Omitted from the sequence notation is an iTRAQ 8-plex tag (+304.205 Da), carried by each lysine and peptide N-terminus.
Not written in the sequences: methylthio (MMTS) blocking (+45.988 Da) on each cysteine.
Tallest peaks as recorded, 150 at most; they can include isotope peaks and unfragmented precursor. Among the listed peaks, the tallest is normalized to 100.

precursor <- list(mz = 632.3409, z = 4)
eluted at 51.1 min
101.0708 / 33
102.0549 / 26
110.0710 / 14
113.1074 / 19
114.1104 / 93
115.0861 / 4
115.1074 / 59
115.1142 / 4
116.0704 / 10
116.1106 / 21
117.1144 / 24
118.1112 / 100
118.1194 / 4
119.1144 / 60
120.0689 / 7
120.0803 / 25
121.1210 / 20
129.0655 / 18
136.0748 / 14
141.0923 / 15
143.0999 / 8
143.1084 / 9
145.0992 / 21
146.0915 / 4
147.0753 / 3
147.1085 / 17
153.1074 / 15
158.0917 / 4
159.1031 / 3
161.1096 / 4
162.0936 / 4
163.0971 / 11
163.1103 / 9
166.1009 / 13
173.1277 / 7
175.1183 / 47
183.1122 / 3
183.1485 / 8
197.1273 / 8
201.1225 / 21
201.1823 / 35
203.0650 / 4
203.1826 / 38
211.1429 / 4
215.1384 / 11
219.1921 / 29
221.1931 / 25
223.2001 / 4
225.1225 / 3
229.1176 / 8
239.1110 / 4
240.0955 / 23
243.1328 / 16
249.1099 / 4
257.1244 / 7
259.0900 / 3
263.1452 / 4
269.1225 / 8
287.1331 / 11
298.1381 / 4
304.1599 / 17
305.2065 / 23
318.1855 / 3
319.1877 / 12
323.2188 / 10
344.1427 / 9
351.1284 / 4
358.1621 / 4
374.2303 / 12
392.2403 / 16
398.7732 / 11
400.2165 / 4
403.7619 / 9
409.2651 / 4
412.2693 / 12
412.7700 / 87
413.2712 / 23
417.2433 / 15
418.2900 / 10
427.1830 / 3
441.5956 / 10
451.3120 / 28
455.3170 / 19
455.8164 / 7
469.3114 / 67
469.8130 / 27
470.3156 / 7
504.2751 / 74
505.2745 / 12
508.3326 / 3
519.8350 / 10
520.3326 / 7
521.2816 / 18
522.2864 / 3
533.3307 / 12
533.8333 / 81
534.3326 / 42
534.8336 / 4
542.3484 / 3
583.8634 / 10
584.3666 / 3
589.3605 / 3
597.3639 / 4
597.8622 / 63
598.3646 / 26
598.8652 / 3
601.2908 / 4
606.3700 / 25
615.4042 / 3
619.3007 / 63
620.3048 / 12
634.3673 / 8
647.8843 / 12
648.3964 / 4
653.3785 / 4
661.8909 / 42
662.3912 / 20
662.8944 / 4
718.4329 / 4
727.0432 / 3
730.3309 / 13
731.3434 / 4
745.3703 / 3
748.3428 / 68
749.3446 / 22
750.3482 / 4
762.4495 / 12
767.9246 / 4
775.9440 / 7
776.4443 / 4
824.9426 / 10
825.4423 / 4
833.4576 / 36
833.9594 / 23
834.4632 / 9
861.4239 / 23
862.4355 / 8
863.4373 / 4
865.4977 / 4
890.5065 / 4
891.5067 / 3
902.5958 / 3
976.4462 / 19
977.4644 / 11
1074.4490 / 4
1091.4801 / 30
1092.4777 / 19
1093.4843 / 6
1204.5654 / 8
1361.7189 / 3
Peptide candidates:
* SKLEQQLDDLEDSLER (99%)
Modified residues: only the fixed ones
Precursor mass error: -3.5 ppm
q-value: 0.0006
Measured neutral mass: 2525.334 Da
Order not shown by the fragments: none
Assignments: tag reporter 118.1112, tag reporter 114.1104, b2++ 412.7700, b4++ 533.8333, y4 504.2751, y6 748.3428, b3++ 469.3114, y5 619.3007, b5++ 597.8622, tag reporter 119.1144, tag reporter 115.1074, y1 175.1183, b4++ isotope 534.3326, b6++ 661.8909, b9++ 833.4576, imm Q 101.0708, y9 1091.4801, b3++ isotope 469.8130, imm E 102.0549, b5++ isotope 598.3646, tag reporter 117.1144, b2++ isotope 413.2712, y7 861.4239, b9++ isotope 833.9594, y6 isotope 749.3446, int(SL) 201.1225, tag reporter 116.1106, tag reporter 121.1210, b6++ isotope 662.3912, y8 976.4462, tag reporter 113.1074, y9 isotope 1092.4777, y2 304.1599, b1 392.2403, int(LE) 243.1328, y3 417.2433, y6-H2O 730.3309, y5 isotope 620.3048, y4 isotope 505.2745, y2-NH3 287.1331, int(LE-CO) 215.1384, b9-NH3++ 824.9426, b2-H2O++ 403.7619, b9++ 2nd isotope 834.4632, int(LDD) 344.1427, int(LD) 229.1176, y10 1204.5654, b8++ 775.9440, int(QQ) 257.1244, int(SL-CO) 173.1277, b3++ 2nd isotope 470.3156, y9 2nd isotope 1093.4843, b6-NH3++ 653.3785, b4++ 2nd isotope 534.8336, b7++ 718.4329, tag reporter 118.1194, y5-H2O 601.2908, tag reporter 115.1142, y6 2nd isotope 750.3482, b9-NH3++ isotope 825.4423, b8++ isotope 776.4443, y3-NH3 400.2165, y1-NH3 158.0917, int(DS) 203.0650, b6++ 2nd isotope 662.8944, y9-NH3 1074.4490, int(SL-H2O) 183.1122, b5++ 2nd isotope 598.8652, int(LE-H2O) 225.1225, b5-NH3++ 589.3605

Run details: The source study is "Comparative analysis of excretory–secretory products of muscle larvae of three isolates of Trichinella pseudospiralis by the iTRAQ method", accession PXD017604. The biological material was derived from Trichinella pseudospiralis. Recorded for this sample: material: excretory-secretory products of muscle larvae; time: muscle larva stage; isolates mixed: USA, Australia, Russia (2 channels each). The proteins had been digested by trypsin. Data were collected on Q Exactive.